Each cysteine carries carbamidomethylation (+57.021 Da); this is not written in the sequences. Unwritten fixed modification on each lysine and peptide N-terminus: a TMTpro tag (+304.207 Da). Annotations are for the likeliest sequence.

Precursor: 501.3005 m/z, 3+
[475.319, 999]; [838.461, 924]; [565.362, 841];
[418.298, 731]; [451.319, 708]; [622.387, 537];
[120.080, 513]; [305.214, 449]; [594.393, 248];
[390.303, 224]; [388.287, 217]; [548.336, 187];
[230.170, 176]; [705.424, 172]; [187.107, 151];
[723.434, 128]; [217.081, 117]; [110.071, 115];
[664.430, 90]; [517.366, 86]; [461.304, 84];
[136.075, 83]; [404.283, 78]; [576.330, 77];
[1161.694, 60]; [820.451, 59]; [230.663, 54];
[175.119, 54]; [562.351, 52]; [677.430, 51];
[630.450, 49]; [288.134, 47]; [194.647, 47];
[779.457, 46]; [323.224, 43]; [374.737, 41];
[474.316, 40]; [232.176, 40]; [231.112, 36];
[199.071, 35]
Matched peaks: 120.080 -> immonium F, 199.071 -> internal TD-H2O, 217.081 -> internal TD, 305.214 -> tag ion, 390.303 -> a1, 418.298 -> b1, 451.319 -> y1, 475.319 -> b2, 548.336 -> y2-NH3, 565.362 -> y2, 594.393 -> a3, 622.387 -> b3, 664.430 -> y3, 705.424 -> b4-H2O, 723.434 -> b4, 779.457 -> y4, 820.451 -> b5-H2O, 838.461 -> b5
ID: LGFTDVNK
Conf.: confident, 99%
Mods: only the fixed ones
Calculated mass: 1500.8797 Da
Error: -0.0 ppm
Matched intensity: 81%
Bonds covered: 7 of 7
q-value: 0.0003
Neutral mass: 1500.880 Da

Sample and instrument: Source organism: Mus musculus. Conditions of this sample: material: chondrocytes; extract: total protein (unenriched); fraction: 02. The digest was prepared with trypsin. MS/MS acquired on Orbitrap Fusion Lumos.